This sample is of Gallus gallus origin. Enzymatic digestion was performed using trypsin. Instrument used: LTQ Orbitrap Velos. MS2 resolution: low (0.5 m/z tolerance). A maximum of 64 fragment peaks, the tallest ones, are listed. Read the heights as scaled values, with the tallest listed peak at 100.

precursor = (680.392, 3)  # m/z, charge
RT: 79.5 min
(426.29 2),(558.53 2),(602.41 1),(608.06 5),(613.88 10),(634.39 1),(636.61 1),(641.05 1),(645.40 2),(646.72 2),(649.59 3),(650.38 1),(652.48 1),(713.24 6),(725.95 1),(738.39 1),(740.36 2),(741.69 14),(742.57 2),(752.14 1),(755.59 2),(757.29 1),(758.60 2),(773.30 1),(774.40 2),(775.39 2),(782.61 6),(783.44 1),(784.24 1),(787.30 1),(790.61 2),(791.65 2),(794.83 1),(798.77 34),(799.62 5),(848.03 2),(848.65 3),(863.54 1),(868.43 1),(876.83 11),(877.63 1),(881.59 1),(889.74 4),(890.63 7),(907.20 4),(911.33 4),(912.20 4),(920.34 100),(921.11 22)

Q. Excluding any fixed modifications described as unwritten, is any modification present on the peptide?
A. No modification to report.

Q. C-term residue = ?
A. Arginine (R).

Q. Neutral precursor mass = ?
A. The calculation (m/z − 1.00728) × 3 returns 2038.154 Da.

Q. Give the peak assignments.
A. 613.88 [y17+++] | 713.24 [y12++] | 741.69 [y13++] | 798.77 [y14++] | 876.83 [y16++] | 889.74 [y7] | 911.33 [y17-H2O++] | 920.34 [y17++]

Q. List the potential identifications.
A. TVSGVNGPLVILDQVKFPR (0.99)

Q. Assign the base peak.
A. The peak at m/z 920.34 is assigned to y17++, which represents the last 17 residues (SGVNGPLVILDQVKFPR), charge 2+.

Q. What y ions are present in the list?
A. y7, y12, y13, y14, y16 and y17.

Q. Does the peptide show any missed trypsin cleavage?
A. 1 found, after K16.